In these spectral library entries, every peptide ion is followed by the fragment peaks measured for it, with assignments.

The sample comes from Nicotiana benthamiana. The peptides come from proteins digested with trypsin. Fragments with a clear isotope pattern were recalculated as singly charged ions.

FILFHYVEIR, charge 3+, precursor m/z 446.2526
1. 101.060 : 0.02
2. 109.065 : 0.03
3. 110.071 : 0.22 [immonium H]
4. 111.044 : 0.02
5. 111.080 : 0.02
6. 113.060 : 0.03
7. 115.075 : 0.03
8. 120.081 : 0.99 [immonium F]
9. 123.080 : 0.05
10. 125.060 : 0.02
11. 128.107 : 0.09
12. 129.102 : 0.02
13. 132.102 : 0.04
14. 136.076 : 0.05 [immonium Y]
15. 137.096 : 0.02
16. 139.075 : 0.03
17. 141.091 : 0.02
18. 143.118 : 0.03
19. 147.065 : 0.02
20. 147.113 : 0.02
21. 149.045 : 0.14
22. 150.043 : 0.04
23. 151.075 : 0.01
24. 153.054 : 0.02
25. 155.070 : 0.02
26. 157.086 : 0.01
27. 158.092 : 0.01 [y1-NH3]
28. 165.091 : 0.02
29. 167.055 : 0.08
30. 167.070 : 0.03
31. 168.055 : 0.02
32. 169.086 : 0.14
33. 175.119 : 0.07 [y1]
34. 179.106 : 0.02
35. 183.102 : 0.03
36. 185.081 : 0.02
37. 189.123 : 0.03
38. 192.149 : 0.03
39. 199.180 : 0.05 [internal IL-CO]
40. 220.144 : 0.02
41. 223.064 : 0.03
42. 224.064 : 0.02
43. 225.043 : 0.03
44. 225.112 : 0.02
45. 226.043 : 0.02
46. 227.175 : 0.03 [internal IL]
47. 233.165 : 0.54 [a2]
48. 261.160 : 0.11 [b2]
49. 273.134 : 0.03 [internal HY-CO]
50. 275.176 : 0.09
51. 285.134 : 0.09 [internal FH]
52. 288.203 : 0.17 [y2]
53. 291.218 : 0.02
54. 301.129 : 0.04 [internal HY]
55. 304.173 : 0.03
56. 319.213 : 0.03
57. 325.987 : 0.02
58. 341.018 : 0.15
59. 342.018 : 0.50
60. 351.180 : 0.02
61. 359.028 : 0.34
62. 360.028 : 1.00
63. 380.208 : 0.02
64. 393.190 : 0.04
65. 393.226 : 0.02
66. 398.218 : 0.12 [internal LFH]
67. 411.201 : 0.07
68. 417.244 : 0.04 [y3]
69. 429.211 : 0.02
70. 430.089 : 0.27
71. 473.283 : 0.02
72. 474.286 : 0.05
73. 487.249 : 0.01
74. 515.261 : 0.02
75. 516.314 : 0.18 [y4]
76. 529.239 : 0.02 [internal HYVE]
77. 561.283 : 0.02 [internal LFHY]
78. 571.290 : 0.02
79. 571.391 : 0.03
80. 572.395 : 0.04
81. 586.365 : 0.02
82. 587.370 : 0.06
83. 588.371 : 0.06
84. 589.303 : 0.04
85. 605.378 : 0.02
86. 608.302 : 0.02
87. 629.397 : 0.02
88. 630.401 : 0.07
89. 671.465 : 0.02
90. 679.376 : 0.50 [y5]
91. 735.440 : 0.03
92. 789.394 : 0.02
93. 816.435 : 1.00 [y6]
94. 890.600 : 0.19
95. 891.425 : 0.02
96. 963.503 : 0.38 [y7]
97. 1041.551 : 0.02
98. 1076.588 : 0.29 [y8]
99. 1189.672 : 0.11 [y9]
100. 1338.681 : 0.01
Assignment confidence: 99%